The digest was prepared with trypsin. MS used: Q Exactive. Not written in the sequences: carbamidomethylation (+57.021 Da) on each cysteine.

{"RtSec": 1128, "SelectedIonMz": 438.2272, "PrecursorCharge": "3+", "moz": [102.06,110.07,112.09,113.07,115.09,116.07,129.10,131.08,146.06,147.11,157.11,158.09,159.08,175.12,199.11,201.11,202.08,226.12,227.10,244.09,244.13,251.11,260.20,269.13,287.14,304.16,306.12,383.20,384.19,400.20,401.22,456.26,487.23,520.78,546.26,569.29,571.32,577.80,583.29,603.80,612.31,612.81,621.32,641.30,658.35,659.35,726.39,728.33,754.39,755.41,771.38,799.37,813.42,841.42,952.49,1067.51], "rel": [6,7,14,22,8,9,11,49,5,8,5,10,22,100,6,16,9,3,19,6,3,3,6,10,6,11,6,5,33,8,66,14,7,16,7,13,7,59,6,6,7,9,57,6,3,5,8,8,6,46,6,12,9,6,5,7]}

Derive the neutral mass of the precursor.
Multiplying (m/z − 1.00728) by 3 gives a neutral mass of 1311.660 Da.

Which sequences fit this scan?
ASNERPSGIPER, probability 0.99

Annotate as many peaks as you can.
175.12 is y1, 401.22 is y3, 577.80 is y10²⁺, 621.32 is y11²⁺, 131.08 is a2, 755.41 is y7, 384.19 is y3-NH3, 159.08 is b2, 227.10 is internal PE, 201.11 is y3²⁺, 520.78 is y9²⁺, 456.26 is y8²⁺, 112.09 is imm. R-NH3, 569.29 is y10-NH3²⁺, 799.37 is b8, 304.16 is y2, 158.09 is y1-NH3, 612.81 is y11-NH3²⁺, 202.08 is internal SN, 400.20 is internal NER, 487.23 is internal SNER, 571.32 is y5, 612.31 is y11-H2O²⁺, 102.06 is imm. E, 244.09 is internal NE, 199.11 is internal PE-CO, 771.38 is a8, 287.14 is y2-NH3, 157.11 is y1-H2O, 383.20 is y3-H2O, 658.35 is y6

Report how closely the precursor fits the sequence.
Referenced to the computed m/z of 438.2250, the error is +5.1 ppm.

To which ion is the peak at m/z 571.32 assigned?
What appears at m/z 571.32 is y5, namely the last 5 residues (GIPER), charge 1+.

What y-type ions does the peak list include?
y1, y2, y3, y5, y6, y7, y8, y9, y10 and y11.